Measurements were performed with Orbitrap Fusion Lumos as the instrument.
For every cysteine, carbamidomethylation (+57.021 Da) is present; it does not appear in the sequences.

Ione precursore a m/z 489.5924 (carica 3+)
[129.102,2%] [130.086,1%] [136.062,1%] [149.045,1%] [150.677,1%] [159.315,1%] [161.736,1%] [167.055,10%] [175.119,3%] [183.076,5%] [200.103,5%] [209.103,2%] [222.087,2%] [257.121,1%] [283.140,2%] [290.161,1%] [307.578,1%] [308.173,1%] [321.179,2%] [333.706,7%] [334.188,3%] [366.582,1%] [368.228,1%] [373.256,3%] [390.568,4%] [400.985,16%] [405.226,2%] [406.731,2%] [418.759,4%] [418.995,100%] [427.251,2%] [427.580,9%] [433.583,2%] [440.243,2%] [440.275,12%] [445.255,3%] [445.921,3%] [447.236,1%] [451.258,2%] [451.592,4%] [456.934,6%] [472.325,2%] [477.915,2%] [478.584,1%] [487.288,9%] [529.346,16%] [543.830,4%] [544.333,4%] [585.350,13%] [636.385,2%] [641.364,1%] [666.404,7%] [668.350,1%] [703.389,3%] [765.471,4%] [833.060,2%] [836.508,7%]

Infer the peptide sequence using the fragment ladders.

The precursor's neutral mass is 1465.755 Da, given m/z 489.5924 and charge 3+.

In the y series, reading runs from the C-terminus and begins at water plus a proton (19.018):
y1 175.119: +156.101 = R
y3 373.256: +198.137 = a mass that would fit V + V
y4 472.325: +99.069 = V
y5 529.346: +57.021 = G
y6 666.404: +137.058 = H
y7 765.471: +99.067 = V
y8 836.508: +71.037 = A
Last y ion to MH+: 630.25 = a gap, not read here

The steps fix <630.25>AVHGV<198.137>R, where a mass stands for residues that they leave open.

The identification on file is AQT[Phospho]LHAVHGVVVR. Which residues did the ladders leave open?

- AQT[Phospho]LH: calculated 630.253, observed 630.25
- VV: calculated 198.137, observed 198.137
The peptide's calculated mass is 1465.755 Da.

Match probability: 99%
Interpreted peaks: 175.119 y1; 183.076 b2-NH3; 200.103 b2; 283.140 b3-H3PO4; 308.173 internal HAV; 333.706 y6 2+; 373.256 y3; 418.759 y8 2+; 456.934 parent-H3PO4 3+; 472.325 y4; 487.288 y9 2+; 529.346 y5; 543.830 y10 2+; 544.333 y10 2+ M+1; 585.350 y11-H3PO4 2+; 666.404 y6; 703.389 b7-H3PO4; 765.471 y7; 836.508 y8